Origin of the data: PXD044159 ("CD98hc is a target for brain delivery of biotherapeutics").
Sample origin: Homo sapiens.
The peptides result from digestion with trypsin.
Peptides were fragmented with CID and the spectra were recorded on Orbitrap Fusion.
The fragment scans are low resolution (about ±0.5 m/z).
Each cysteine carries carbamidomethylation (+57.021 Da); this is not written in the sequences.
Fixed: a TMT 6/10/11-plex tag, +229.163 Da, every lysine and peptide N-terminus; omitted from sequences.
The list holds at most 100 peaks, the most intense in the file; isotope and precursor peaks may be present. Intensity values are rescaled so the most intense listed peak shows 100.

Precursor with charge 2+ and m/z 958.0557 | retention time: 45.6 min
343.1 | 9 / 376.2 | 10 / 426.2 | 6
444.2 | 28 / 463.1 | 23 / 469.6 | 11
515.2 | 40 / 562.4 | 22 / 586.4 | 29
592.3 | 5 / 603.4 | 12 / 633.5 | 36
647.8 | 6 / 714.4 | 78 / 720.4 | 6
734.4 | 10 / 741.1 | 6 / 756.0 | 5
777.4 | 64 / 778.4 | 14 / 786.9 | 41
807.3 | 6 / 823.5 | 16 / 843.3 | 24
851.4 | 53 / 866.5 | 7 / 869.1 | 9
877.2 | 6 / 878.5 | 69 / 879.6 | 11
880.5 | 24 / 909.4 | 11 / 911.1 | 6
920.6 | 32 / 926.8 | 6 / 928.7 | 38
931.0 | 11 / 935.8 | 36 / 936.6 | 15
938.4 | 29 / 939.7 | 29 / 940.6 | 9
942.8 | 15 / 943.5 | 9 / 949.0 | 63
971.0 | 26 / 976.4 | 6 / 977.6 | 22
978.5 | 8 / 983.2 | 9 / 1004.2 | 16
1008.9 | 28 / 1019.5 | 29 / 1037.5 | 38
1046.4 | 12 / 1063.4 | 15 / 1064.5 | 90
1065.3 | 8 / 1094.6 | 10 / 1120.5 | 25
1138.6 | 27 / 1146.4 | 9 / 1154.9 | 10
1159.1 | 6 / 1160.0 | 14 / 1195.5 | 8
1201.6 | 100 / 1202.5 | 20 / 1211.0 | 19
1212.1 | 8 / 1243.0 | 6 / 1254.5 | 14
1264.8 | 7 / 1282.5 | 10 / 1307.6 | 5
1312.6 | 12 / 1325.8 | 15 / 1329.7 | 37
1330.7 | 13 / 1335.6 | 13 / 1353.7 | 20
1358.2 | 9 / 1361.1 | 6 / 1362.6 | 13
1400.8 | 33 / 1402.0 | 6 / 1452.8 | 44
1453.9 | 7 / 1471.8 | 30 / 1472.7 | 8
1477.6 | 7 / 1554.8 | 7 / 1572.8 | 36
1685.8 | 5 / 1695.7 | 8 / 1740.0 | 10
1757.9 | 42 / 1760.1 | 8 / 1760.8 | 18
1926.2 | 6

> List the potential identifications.
ITAAQHSVTGSAVSK
Estimated probability: 0.99

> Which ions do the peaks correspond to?
343.1: b1 | 376.2: y1 | 426.2: b2-H2O | 444.2: b2 | 463.1: y2 | 515.2: b3 | 562.4: y3 | 586.4: b4 | 592.3: y10-H2O^2 | 633.5: y4 | 714.4: b5 | 720.4: y5 | 777.4: y6 | 778.4: y6 M+1 | 786.9: y14^2 | 823.5: a6 | 851.4: b6 | 878.5: y7 | 879.6: y7 M+1 | 938.4: b7 | 949.0: parent-H2O^2 | 977.6: y8 | 978.5: y8 M+1 | 1019.5: b8-H2O | 1037.5: b8 | 1064.5: y9 | 1120.5: b9-H2O | 1138.6: b9 | 1195.5: b10 | 1201.6: y10 | 1202.5: y10 M+1 | 1264.8: b11-H2O | 1282.5: b11 | 1312.6: y11-NH3 | 1329.7: y11 | 1330.7: y11 M+1 | 1335.6: b12-H2O | 1353.7: b12 | 1400.8: y12 | 1452.8: b13 | 1453.9: b13 M+1 | 1471.8: y13 | 1472.7: y13 M+1 | 1554.8: y14-H2O | 1572.8: y14

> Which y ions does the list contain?
y1, y2, y3, y4, y5, y6, y7, y8, y9, y10, y11, y12, y13 and y14.

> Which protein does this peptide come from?
Phosphatidylinositol-binding clathrin assembly protein (PICALM, Q13492), residues 10 to 24.